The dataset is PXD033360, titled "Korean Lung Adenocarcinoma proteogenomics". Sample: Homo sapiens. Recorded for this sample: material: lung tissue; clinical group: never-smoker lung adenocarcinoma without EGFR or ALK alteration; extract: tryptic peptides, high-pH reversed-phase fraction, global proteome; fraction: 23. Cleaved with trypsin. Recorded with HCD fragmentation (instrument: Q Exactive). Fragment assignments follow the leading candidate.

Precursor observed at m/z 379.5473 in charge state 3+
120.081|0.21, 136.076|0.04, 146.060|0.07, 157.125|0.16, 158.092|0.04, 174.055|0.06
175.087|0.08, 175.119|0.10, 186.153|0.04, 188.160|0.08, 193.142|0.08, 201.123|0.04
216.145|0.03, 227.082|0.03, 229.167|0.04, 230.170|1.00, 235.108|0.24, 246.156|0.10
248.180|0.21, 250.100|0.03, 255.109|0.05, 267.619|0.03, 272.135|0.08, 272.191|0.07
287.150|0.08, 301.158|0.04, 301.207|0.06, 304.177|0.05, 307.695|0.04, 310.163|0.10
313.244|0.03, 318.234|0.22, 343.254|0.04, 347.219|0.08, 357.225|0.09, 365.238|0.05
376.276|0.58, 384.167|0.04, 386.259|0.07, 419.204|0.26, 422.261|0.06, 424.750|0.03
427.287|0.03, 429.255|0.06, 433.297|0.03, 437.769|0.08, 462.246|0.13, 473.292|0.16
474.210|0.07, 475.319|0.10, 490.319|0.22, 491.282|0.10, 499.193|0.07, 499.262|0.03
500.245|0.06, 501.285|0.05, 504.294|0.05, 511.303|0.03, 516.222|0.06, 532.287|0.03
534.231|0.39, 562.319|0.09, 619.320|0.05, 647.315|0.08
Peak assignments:
120.081  immonium F
230.170  whole tag
235.108  a2
267.619  b4 2+
376.276  y1
419.204  b3
429.255  y5-NH3 2+
437.769  y5 2+
473.292  y2-NH3
490.319  y2
499.262  internal-RDLN
511.303  y6 2+
516.222  b4-H2O
532.287  internal-FRDL
534.231  b4
619.320  a5
647.315  b5
Best candidate: DFRDLNK[+229.1629]
Estimated probability: 99%
Mods: a TMT 6/10/11-plex tag on K7; Elemental formula: C47[13C]4H82N13[15N]O15; Calculated monoisotopic mass: 1135.6189 Da; Error: +1.1 ppm; Matched intensity: 52%; Bonds covered: 6 of 6; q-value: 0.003; From protein: Reticulocalbin-3 (RCN3, Q96D15); Position in protein: 251-257; Taxon: Homo sapiens; Precursor neutral mass: 1135.620 Da; Stretches of unproven order: none